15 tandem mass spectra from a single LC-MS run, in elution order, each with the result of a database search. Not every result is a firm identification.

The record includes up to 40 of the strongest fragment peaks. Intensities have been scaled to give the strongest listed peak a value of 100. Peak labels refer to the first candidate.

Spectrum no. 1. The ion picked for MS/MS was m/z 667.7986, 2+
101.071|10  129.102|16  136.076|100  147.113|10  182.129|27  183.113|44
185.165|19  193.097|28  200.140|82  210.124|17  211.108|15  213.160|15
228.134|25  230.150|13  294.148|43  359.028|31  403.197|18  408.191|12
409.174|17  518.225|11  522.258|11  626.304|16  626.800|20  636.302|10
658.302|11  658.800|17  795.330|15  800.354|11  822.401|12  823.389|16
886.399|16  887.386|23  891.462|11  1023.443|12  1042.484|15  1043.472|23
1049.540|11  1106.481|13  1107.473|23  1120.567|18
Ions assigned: 147.113 (y1), 294.148 (y2), 409.174 (y3), 522.258 (y4), 800.354 (y6), 887.386 (y7), 1107.473 (y9), 228.134 (b2), 129.102 (y1-18), 230.150 (y2-64), 823.389 (y7-64), 1043.472 (y9-64), 210.124 (b2-18), 211.108 (b2-17), 518.225 (b5-17), 795.330 (b7-18), 1023.443 (b9-18), 101.071 (a1), 200.140 (a2), 658.800 (prec-18^2+), 136.076 (Y immonium)
Peptide matches:
  QVGYSYDIN(+0.98)M(+15.99)K, probability 0.99
PTMs: deamidation on N9 and oxidation on M10
Molecular formula: C58H87N13O21S
Backbone bonds with an ion: 7 of 10
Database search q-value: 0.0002
Protein: ABC-type transporter, periplasmic component: PAAT family (H16_A0472, Q0KEE9)
Residues: 59-69
Taxon: Cupriavidus necator
Precursor neutral mass: 1333.583 Da

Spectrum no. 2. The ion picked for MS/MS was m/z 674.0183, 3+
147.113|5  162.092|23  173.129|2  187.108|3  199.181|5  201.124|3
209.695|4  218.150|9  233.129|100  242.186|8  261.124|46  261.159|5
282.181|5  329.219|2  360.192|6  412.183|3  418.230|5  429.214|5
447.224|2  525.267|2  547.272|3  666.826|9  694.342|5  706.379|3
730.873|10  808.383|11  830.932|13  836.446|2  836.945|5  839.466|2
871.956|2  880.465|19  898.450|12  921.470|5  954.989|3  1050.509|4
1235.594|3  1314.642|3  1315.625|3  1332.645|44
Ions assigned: 147.113 (y1), 218.150 (y2), 418.230 (y4), 547.272 (y5), 694.342 (y6), 808.383 (y7), 921.470 (y8), 1050.509 (y9), 1235.594 (y11), 1332.645 (y12), 666.826 (y12^2+), 730.873 (y13^2+), 830.932 (y15^2+), 880.465 (y16^2+), 261.124 (b2), 360.192 (b3), 447.224 (b4), 201.124 (y2-17), 1314.642 (y12-18), 1315.625 (y12-17), 871.956 (y16-17^2+), 429.214 (b4-18), 233.129 (a2), 187.108 (int VS), 242.186 (int LK), 329.219 (int SLK), 412.183 (int PGQE), 525.267 (int PGQEI)
Peptide matches:
  (+26.02)-AYVSLKPGQEINFEAEAK, probability 0.85
  other, probability 0.15
PTMs: an acetaldehyde adduct on the N-terminus
Backbone bonds with an ion: 14 of 17
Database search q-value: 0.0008
Protein: Large ribosomal subunit protein uL23 (rplW, Q0K621)
Residues: 87-104
Taxon: Cupriavidus necator
Precursor neutral mass: 2019.033 Da

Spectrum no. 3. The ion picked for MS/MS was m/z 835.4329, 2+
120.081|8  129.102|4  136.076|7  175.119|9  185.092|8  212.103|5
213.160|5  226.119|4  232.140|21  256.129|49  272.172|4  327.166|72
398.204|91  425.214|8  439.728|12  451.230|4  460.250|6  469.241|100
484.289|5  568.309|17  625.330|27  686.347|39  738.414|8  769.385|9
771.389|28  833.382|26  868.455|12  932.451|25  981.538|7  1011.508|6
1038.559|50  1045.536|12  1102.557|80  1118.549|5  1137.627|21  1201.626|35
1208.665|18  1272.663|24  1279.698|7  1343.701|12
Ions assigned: 175.119 (y1), 232.140 (y2), 460.250 (y4), 686.347 (y6), 833.382 (y7), 932.451 (y8), 1045.536 (y9), 1102.557 (y10), 1201.626 (y11), 1272.663 (y12), 1343.701 (y13), 185.092 (b2), 256.129 (b3), 327.166 (b4), 398.204 (b5), 469.241 (b6), 568.309 (b7), 625.330 (b8), 738.414 (b9), 769.385 (y7-64), 868.455 (y8-64), 981.538 (y9-64), 1038.559 (y10-64), 1137.627 (y11-64), 1208.665 (y12-64), 1279.698 (y13-64), 451.230 (b6-18), 213.160 (int LV)
Peptide matches:
  (+26.02)-TGAAAAVGLVM(+15.99)PELDGR, probability 0.90
PTMs: an acetaldehyde adduct on the N-terminus and oxidation on M11
Backbone bonds with an ion: 13 of 16
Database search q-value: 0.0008
Precursor neutral mass: 1668.851 Da

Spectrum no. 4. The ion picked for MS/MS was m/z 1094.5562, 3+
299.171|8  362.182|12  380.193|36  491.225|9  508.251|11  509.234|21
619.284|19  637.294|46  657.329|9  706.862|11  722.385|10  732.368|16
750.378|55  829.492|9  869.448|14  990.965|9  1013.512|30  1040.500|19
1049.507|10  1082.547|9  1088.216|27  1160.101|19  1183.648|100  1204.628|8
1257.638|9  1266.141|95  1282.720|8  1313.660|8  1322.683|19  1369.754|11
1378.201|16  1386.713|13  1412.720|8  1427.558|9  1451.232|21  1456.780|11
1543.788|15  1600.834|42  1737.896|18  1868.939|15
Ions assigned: 829.492 (y6), 1183.648 (y9), 1282.720 (y10), 1369.754 (y11), 1456.780 (y12), 1600.834 (y14), 1737.896 (y15), 869.448 (y15^2+), 1868.939 (y16), 1160.101 (y20^2+), 1266.141 (y22^2+), 1322.683 (y23^2+), 1386.713 (y24^2+), 1451.232 (y25^2+), 1013.512 (y26^3+), 380.193 (b3), 509.234 (b4), 637.294 (b5), 750.378 (b6), 1313.660 (b11), 657.329 (b11^2+), 1412.720 (b12), 706.862 (b12^2+), 1049.507 (b19^2+), 1257.638 (y22-17^2+), 1378.201 (y24-17^2+), 362.182 (b3-18), 491.225 (b4-18), 619.284 (b5-18), 732.368 (b6-18), 990.965 (b18-18^2+), 1040.500 (b19-18^2+), 722.385 (a6), 1088.216 (prec-18^3+), 508.251 (int IHEQ)
Peptide matches:
  EIHEQIPDTHLVMHGSSSVPQEWLEIIR as its M+1 isotope, probability 0.99
PTMs: none
Molecular formula: C145H226N40O45S
Backbone bonds with an ion: 15 of 27
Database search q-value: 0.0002
Precursor neutral mass: 3280.647 Da (M+1 peak)

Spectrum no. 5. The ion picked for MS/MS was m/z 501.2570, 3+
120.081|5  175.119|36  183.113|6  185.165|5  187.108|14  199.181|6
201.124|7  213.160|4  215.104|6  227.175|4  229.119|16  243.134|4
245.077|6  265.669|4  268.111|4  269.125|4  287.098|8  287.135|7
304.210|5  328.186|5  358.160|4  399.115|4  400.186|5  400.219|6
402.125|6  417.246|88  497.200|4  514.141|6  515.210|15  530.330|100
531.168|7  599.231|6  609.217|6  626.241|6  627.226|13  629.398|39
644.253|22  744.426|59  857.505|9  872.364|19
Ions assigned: 175.119 (y1), 417.246 (y3), 530.330 (y4), 265.669 (y4^2+), 629.398 (y5), 744.426 (y6), 857.505 (y7), 229.119 (b2), 400.186 (b4), 515.210 (b5), 644.253 (b6), 872.364 (b8), 287.135 (y2-17), 400.219 (y3-17), 497.200 (b5-18), 626.241 (b6-18), 627.226 (b6-17), 201.124 (a2), 185.165 (int VL-28), 187.108 (int DV-28), 199.181 (int LL-28), 213.160 (int VL), 215.104 (int DV), 227.175 (int LL), 243.134 (int EL), 245.077 (int DE), 287.098 (int DGN), 328.186 (int LDV), 358.160 (int DEL), 402.125 (int DGND)
Peptide matches:
  LDGNDELDVLLER as its M+1 isotope, probability 0.99
PTMs: none
Molecular formula: C63H105N17O25
Backbone bonds with an ion: 9 of 12
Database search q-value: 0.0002
Protein: Type VI secretion system contractile sheath small subunit (tssB, Q0JYF8)
Residues: 134-146
Taxon: Cupriavidus necator
Precursor neutral mass: 1500.749 Da (M+1 peak)

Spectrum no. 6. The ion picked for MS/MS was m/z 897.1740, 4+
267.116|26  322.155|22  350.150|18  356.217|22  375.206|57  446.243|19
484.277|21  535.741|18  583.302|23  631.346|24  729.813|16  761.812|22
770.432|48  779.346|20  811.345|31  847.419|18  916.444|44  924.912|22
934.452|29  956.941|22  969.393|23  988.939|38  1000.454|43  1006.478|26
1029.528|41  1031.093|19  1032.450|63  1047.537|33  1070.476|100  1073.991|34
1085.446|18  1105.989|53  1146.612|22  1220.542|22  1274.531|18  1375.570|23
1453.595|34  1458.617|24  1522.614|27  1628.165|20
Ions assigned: 375.206 (y3), 446.243 (y4), 583.302 (y5), 1070.476 (y10), 535.741 (y10^2+), 1522.614 (y14), 761.812 (y14^2+), 811.345 (y15^2+), 924.912 (y17^2+), 988.939 (y19^2+), 1032.450 (y20^2+), 1105.989 (y21^2+), 1220.542 (y23^2+), 356.217 (b3), 484.277 (b4), 631.346 (b5), 847.419 (b7), 934.452 (b8), 1047.537 (b9), 1146.612 (b10), 1006.478 (y10-64), 1458.617 (y14-64), 729.813 (y14-64^2+), 779.346 (y15-64^2+), 956.941 (y19-64^2+), 1000.454 (y20-64^2+), 1073.991 (y21-64^2+), 916.444 (b8-18), 1029.528 (b9-18)
Peptide matches:
  IELQFSESLVTQFSGANLVMTGM(+31.99)PGM(+15.99)ADHAPMK, probability 0.45
  IELQFSESLVTQFSGANLVM(+31.99)TGMPGM(+15.99)ADHAPMK, probability 0.40
  other, probability 0.15
These differ only in where the modification sits.
Protein: Copper homeostasis periplasmic binding protein CopC (copC, Q0JZ59)
Residues: 46-78
Taxon: Cupriavidus necator
Precursor neutral mass: 3584.667 Da

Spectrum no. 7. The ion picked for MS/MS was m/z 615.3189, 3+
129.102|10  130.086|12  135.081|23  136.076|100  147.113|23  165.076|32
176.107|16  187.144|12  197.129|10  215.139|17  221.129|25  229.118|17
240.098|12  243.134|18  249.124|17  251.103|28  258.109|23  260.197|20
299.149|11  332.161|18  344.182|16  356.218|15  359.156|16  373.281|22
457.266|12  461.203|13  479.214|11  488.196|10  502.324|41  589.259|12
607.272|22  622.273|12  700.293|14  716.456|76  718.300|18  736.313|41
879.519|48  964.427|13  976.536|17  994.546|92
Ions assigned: 147.113 (y1), 260.197 (y2), 373.281 (y3), 187.144 (y3^2+), 502.324 (y4), 716.456 (y6), 879.519 (y7), 994.546 (y8), 249.124 (b2), 479.214 (b4), 607.272 (b5), 736.313 (b6), 964.427 (b8), 129.102 (y1-18), 130.086 (y1-17), 976.536 (y8-18), 332.161 (b3-18), 461.203 (b4-18), 589.259 (b5-18), 718.300 (b6-18), 221.129 (a2), 197.129 (int TI-18), 215.139 (int TI), 229.118 (int ID), 240.098 (int EQ-18), 243.134 (int EI), 258.109 (int EQ), 344.182 (int TIE), 356.218 (int IEL), 359.156 (int TEQ), 457.266 (int TIEL), 488.196 (int TEQE), 136.076 (Y immonium)
Peptide matches:
  FTTEQEIDYTIELLK as its M+1 isotope, probability 0.99
PTMs: none
Molecular formula: C84H131N17O29
Backbone bonds with an ion: 11 of 14
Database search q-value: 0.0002
Protein: Cysteine desulfurase IscS (iscS, Q0KCH2)
Residues: 361-375
Taxon: Cupriavidus necator
Precursor neutral mass: 1842.935 Da (M+1 peak)

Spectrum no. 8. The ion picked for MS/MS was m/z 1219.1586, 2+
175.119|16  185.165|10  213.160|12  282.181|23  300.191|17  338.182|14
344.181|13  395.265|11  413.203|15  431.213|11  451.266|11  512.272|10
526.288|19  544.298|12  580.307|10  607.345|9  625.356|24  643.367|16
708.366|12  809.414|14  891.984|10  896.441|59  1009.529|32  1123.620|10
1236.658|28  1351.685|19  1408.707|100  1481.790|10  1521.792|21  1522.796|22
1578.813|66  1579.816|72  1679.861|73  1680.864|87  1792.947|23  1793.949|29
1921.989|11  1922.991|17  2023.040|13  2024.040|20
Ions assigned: 175.119 (y1), 338.182 (y2), 451.266 (y3), 580.307 (y4), 708.366 (y5), 809.414 (y6), 896.441 (y7), 1009.529 (y8), 1236.658 (y10), 1351.685 (y11), 1408.707 (y12), 1521.792 (y13), 1578.813 (y14), 1679.861 (y15), 1792.947 (y16), 1921.989 (y17), 2023.040 (y18), 213.160 (b2), 300.191 (b3), 643.367 (b6), 282.181 (b3-18), 395.265 (b4-18), 625.356 (b6-18), 185.165 (a2), 344.181 (int ITE), 431.213 (int SITE), 1522.796 (y13 iso1), 1579.816 (y14 iso1), 1680.864 (y15 iso1), 1793.949 (y16 iso1), 1922.991 (y17 iso1), 2024.040 (y18 iso1)
Peptide matches:
  IVSITEITGLGDNIISTQELYR as its M+2 isotope, probability 0.99
PTMs: none
Molecular formula: C107H179N27O37
Backbone bonds with an ion: 19 of 21
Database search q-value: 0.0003
Protein: CpaF family protein (cpaF2, Q0K4T6)
Residues: 374-395
Taxon: Cupriavidus necator
Precursor neutral mass: 2436.303 Da (M+2 peak)

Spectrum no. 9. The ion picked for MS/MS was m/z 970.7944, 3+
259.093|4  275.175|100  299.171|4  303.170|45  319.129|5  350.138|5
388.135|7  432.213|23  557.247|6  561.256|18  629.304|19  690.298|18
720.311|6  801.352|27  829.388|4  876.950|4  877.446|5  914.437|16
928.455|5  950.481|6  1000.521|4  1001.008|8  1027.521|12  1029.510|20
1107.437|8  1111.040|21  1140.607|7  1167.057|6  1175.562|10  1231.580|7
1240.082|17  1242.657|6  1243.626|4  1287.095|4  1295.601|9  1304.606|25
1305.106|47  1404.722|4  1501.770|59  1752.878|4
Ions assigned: 629.304 (y5), 801.352 (y7), 914.437 (y8), 1027.521 (y9), 1140.607 (y10), 1404.722 (y12), 1501.770 (y13), 1752.878 (y16), 950.481 (y17^2+), 1029.510 (y19^2+), 1111.040 (y20^2+), 1175.562 (y21^2+), 1240.082 (y22^2+), 1304.606 (y23^2+), 303.170 (b2), 432.213 (b3), 561.256 (b4), 690.298 (b5), 1167.057 (y21-17^2+), 1231.580 (y22-17^2+), 1295.601 (y23-18^2+), 275.175 (a2), 259.093 (int EE), 350.138 (int EYG), 388.135 (int EEE), 1305.106 (y23^2+ iso1)
Peptide matches:
  (+26.02)-IYEEEYGTFGGHPYTLLIGDYSFGR, probability 0.85
  other, probability 0.15
PTMs: an acetaldehyde adduct on the N-terminus
Backbone bonds with an ion: 14 of 24
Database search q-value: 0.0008
Protein: Type VI secretion system contractile sheath large subunit (tssC, Q0JYF9)
Residues: 154-178
Taxon: Cupriavidus necator
Precursor neutral mass: 2909.361 Da

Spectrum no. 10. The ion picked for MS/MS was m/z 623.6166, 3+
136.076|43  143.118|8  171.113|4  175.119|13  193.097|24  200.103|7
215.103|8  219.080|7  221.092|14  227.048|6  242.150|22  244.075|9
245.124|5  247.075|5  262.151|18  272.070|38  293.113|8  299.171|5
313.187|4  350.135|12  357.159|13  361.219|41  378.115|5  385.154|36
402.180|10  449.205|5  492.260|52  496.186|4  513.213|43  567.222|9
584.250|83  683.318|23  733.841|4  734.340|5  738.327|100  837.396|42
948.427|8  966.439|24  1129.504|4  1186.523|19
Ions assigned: 175.119 (y1), 262.151 (y2), 361.219 (y3), 492.260 (y4), 738.327 (y6), 837.396 (y7), 966.439 (y8), 1129.504 (y9), 1186.523 (y10), 272.070 (b2), 385.154 (b3), 513.213 (b4), 584.250 (b5), 683.318 (b6), 245.124 (y2-17), 948.427 (y8-18), 733.841 (y13-18^2+), 734.340 (y13-17^2+), 496.186 (b4-17), 567.222 (b5-17), 244.075 (a2), 357.159 (a3), 143.118 (int AV-28), 171.113 (int AV), 193.097 (int GY-28), 200.103 (int QA), 215.103 (int VD), 219.080 (int DM-28), 221.092 (int GY), 242.150 (int LQ), 247.075 (int DM), 293.113 (int YE), 299.171 (int QAV), 313.187 (int LQA), 350.135 (int GYE), 378.115 (int DMM), 449.205 (int VGYE), 136.076 (Y immonium)
Peptide matches:
  C(+57.02)Q(-17.03)LQAVGYEVDMMVSR, probability 0.70
  C(+57.02)QLQ(-17.03)AVGYEVDMMVSR, probability 0.05
  other, probability 0.25
These differ only in where the modification sits.
Precursor neutral mass: 1867.828 Da

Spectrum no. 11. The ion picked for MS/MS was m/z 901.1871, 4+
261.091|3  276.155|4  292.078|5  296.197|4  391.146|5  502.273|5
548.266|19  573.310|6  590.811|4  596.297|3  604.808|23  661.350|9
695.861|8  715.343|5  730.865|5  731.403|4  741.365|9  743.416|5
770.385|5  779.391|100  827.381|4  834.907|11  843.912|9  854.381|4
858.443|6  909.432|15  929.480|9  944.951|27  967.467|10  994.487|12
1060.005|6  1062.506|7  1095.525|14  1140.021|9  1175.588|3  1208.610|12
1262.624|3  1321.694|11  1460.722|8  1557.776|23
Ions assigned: 276.155 (y2), 731.403 (y6), 1062.506 (y9), 1175.588 (y10), 1262.624 (y11), 1460.722 (y13), 730.865 (y13^2+), 1557.776 (y14), 779.391 (y14^2+), 843.912 (y15^2+), 909.432 (y16^2+), 944.951 (y17^2+), 994.487 (y18^2+), 1060.005 (y19^2+), 1140.021 (y20^2+), 854.381 (b7), 967.467 (b8), 1095.525 (b9), 548.266 (b9^2+), 1208.610 (b10), 604.808 (b10^2+), 1321.694 (b11), 661.350 (b11^2+), 741.365 (b12^2+), 770.385 (y14-18^2+), 834.907 (y15-18^2+), 596.297 (b10-17^2+), 261.091 (int ME), 292.078 (int C(+57.02)M), 391.146 (int C(+57.02)MV)
Peptide matches:
  DM(+15.99)VQNHLLQLLC(+57.02)MVAMEPPTSLSEDAIRDEK as its M+2 isotope, probability 0.99
PTMs: oxidation on M2 and carbamidomethylation on C12
Molecular formula: C151H251N41O52S4
Backbone bonds with an ion: 17 of 30
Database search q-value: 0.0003
Protein: Glucose-6-phosphate 1-dehydrogenase (zwf2, Q0K136)
Residues: 243-273
Taxon: Cupriavidus necator
Precursor neutral mass: 3600.719 Da (M+2 peak)

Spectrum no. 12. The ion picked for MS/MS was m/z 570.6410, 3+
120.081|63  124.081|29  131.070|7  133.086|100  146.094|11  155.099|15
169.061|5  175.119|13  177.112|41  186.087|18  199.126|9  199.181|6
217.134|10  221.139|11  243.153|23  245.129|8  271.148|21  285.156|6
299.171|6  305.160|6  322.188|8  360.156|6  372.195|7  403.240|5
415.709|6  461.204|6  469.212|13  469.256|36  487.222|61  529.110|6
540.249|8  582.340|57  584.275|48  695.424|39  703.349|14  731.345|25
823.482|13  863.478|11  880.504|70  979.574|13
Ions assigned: 175.119 (y1), 322.188 (y2), 469.256 (y3), 582.340 (y4), 695.424 (y5), 823.482 (y6), 880.504 (y7), 979.574 (y8), 271.148 (b2), 372.195 (b3), 487.222 (b4), 584.275 (b5), 731.345 (b6), 305.160 (y2-17), 863.478 (y7-17), 469.212 (b4-18), 243.153 (a2), 703.349 (a6), 186.087 (int GQ), 217.134 (int PF-28), 245.129 (int PF), 285.156 (int VGQ), 299.171 (int GQL), 360.156 (int DPF), 461.204 (int TDPF), 120.081 (F immonium)
Peptide matches:
  (+26.02)-IMTDPFVGQLIFFR, probability 0.90
PTMs: an acetaldehyde adduct on the N-terminus
Backbone bonds with an ion: 12 of 13
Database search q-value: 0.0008
Protein: Elongation factor G (fusA, Q0K611)
Residues: 324-337
Taxon: Cupriavidus necator
Precursor neutral mass: 1708.901 Da

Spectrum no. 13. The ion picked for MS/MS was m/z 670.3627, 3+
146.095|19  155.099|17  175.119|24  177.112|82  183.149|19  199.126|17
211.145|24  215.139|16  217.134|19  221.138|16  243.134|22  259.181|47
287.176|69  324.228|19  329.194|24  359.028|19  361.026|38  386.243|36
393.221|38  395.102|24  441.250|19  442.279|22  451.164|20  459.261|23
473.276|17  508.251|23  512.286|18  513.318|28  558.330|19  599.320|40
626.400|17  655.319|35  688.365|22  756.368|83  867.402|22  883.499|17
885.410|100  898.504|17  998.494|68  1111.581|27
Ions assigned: 175.119 (y1), 393.221 (y3), 508.251 (y4), 655.319 (y5), 756.368 (y6), 885.410 (y7), 998.494 (y8), 1111.581 (y9), 287.176 (b2), 386.243 (b3), 473.276 (b4), 688.365 (b7), 898.504 (b9), 867.402 (y7-18), 512.286 (b5-18), 599.320 (b6-18), 259.181 (a2), 183.149 (int PL-28), 211.145 (int PL), 215.139 (int LE-28), 243.134 (int LE), 324.228 (int PLL)
Peptide matches:
  (+26.02)-LFVSGSAPLLLETFDAFR, probability 0.90
PTMs: an acetaldehyde adduct on the N-terminus
Backbone bonds with an ion: 12 of 17
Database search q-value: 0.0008
Precursor neutral mass: 2008.066 Da

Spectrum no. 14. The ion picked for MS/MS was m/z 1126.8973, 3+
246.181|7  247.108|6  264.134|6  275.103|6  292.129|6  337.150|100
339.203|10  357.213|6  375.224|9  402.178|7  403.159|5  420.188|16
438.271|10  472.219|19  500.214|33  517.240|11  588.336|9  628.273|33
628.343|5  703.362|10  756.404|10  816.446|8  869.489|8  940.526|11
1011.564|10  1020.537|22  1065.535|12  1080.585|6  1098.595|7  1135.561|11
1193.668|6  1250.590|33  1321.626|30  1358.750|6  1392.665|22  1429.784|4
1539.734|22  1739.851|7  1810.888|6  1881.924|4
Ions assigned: 246.181 (y2), 375.224 (y3), 588.336 (y5), 703.362 (y6), 816.446 (y7), 1020.537 (y9), 1135.561 (y10), 357.213 (y3-18)
Peptide matches:
  QAQYQPQQVWQLAASLFAANN(+0.98)GFLDNVEVK, probability 0.60
  other, probability 0.40
Precursor neutral mass: 3377.670 Da

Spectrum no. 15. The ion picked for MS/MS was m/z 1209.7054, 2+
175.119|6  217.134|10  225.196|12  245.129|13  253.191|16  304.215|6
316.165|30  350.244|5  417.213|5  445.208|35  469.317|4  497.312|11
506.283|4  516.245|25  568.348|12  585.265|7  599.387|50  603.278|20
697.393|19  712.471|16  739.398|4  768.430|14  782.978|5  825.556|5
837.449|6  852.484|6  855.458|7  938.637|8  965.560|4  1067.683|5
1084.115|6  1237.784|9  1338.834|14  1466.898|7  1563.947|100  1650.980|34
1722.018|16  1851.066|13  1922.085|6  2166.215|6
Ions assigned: 175.119 (y1), 599.387 (y5), 712.471 (y6), 825.556 (y7), 938.637 (y8), 1067.683 (y9), 1237.784 (y11), 1338.834 (y12), 1466.898 (y14), 1563.947 (y15), 1650.980 (y16), 1722.018 (y17), 1851.066 (y18), 1922.085 (y19), 2166.215 (y21), 253.191 (b2), 350.244 (b3), 497.312 (b4), 568.348 (b5), 697.393 (b6), 768.430 (b7), 855.458 (b8), 837.449 (b8-18), 225.196 (a2), 469.317 (a4), 217.134 (int PF-28), 245.129 (int PF), 316.165 (int PFA), 445.208 (int PFAE), 516.245 (int PFAEA), 603.278 (int PFAEAS)
Peptide matches:
  (+26.02)-LLPFAEASPGATGLELLLPLTLR, probability 0.90
PTMs: an acetaldehyde adduct on the N-terminus
Backbone bonds with an ion: 16 of 22
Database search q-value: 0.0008
Precursor neutral mass: 2417.396 Da

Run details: Sample from Cupriavidus necator H16. Protease used: trypsin. Data were collected with HCD fragmentation on Q Exactive HF.